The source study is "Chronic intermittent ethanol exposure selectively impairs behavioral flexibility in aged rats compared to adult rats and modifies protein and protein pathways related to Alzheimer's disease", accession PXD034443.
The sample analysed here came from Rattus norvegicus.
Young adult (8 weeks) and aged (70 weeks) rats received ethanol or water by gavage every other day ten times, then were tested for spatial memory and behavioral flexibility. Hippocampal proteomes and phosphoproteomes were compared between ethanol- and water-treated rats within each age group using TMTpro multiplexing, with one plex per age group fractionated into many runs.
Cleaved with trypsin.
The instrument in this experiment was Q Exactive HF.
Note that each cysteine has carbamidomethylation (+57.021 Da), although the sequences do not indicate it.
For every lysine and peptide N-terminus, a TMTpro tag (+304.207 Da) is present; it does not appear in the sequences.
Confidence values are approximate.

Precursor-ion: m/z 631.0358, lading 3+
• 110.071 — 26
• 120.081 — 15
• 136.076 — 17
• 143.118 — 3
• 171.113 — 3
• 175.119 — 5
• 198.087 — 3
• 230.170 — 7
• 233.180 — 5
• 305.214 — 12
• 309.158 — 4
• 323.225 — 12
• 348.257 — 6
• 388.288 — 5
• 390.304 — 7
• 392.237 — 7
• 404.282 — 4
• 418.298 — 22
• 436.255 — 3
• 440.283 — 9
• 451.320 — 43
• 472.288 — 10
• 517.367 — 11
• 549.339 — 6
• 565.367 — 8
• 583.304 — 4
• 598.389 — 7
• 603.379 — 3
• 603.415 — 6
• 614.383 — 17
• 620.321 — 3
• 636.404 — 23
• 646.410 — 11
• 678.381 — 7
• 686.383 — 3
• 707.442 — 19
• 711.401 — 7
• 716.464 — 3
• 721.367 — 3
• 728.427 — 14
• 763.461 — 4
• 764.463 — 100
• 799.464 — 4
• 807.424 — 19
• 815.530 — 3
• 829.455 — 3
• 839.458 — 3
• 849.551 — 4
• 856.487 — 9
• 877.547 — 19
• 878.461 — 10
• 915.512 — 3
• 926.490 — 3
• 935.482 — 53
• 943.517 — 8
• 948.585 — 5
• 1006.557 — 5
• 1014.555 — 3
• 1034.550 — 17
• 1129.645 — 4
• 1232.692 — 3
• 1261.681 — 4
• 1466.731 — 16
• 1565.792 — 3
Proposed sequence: IFAAGLASGANYK (prob. 99%)
Modified residues: only the fixed ones
Monoisotopic mass: 1890.0860 Da
Precursor error: -0.2 ppm
Cleavages seen: 12 of 12
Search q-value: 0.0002
Peak labels: imm F at 120.08; imm Y at 136.08; internal GL-CO at 143.12; internal GL at 171.11; cleaved tag at 305.21; a1 at 390.30; b1 at 418.30; y1 at 451.32; b2 at 565.37; y2 at 614.38; b3 at 636.40; b4 at 707.44; y3-NH3 at 711.40; y3 at 728.43; b5 at 764.46; y4 at 799.46; y5-NH3 at 839.46; a6 at 849.55; y5 at 856.49; b6 at 877.55; y6-NH3 at 926.49; y6 at 943.52; b7 at 948.59; y7 at 1014.56